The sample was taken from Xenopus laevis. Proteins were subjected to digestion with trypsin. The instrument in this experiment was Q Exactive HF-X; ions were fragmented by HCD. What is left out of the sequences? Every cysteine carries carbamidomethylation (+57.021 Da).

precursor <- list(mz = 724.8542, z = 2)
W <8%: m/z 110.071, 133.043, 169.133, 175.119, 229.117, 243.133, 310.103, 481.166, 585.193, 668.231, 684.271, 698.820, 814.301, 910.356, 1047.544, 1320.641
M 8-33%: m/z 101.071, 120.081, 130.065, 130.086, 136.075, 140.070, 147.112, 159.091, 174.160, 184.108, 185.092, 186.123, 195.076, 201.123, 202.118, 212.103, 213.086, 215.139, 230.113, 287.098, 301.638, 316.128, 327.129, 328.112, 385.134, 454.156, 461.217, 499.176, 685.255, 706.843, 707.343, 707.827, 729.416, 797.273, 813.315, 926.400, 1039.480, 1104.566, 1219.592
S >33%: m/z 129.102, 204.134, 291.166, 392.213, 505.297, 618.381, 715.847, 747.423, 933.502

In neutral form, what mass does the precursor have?
The calculation (m/z − 1.00728) × 2 returns 1447.694 Da.

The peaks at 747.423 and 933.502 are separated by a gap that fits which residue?
Between the peaks lies a gap of 186.079, matching tryptophan (W), for which the residue mass is 186.079.

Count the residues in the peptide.
13 residues.

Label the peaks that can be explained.
147.112 [y1 +K]; 204.134 [y2 +G]; 291.166 [y3 +S]; 392.213 [y4 +T]; 505.297 [y5 +I]; 618.381 [y6 +L]; 747.423 [y7 +E]; 933.502 [y8 +W]; 1047.544 [y9 +N]; 1104.566 [y10 +G]; 1219.592 [y11 +D]; 1320.641 [y12 +T]; 230.113 [b2 +QT]; 129.102 [y1-18]; 130.086 [y1-17]; 186.123 [y2-18]; 729.416 [y7-18]; 212.103 [b2-18]; 213.086 [b2-17]; 327.129 [b3-18]; 328.112 [b3-17]; 385.134 [b4-17]; 499.176 [b5-17]; 684.271 [b6-18]; 685.255 [b6-17]; 813.315 [b7-18]; 814.301 [b7-17]; 926.400 [b8-18]; 1039.480 [b9-18]; 101.071 [a1]; 202.118 [a2]; 715.847 [p-18(2+)]; 215.139 [int(IT)]; 243.133 [int(EL)]; 287.098 [int(DGN)]; 316.128 [int(WE)]; 159.091 [imm W]

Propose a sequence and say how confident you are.
QTDGNWELITSGK [high, 99%]

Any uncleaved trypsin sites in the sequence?
Missed cleavages: none.

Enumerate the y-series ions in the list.
y1, y2, y3, y4, y5, y6, y7, y8, y9, y10, y11 and y12.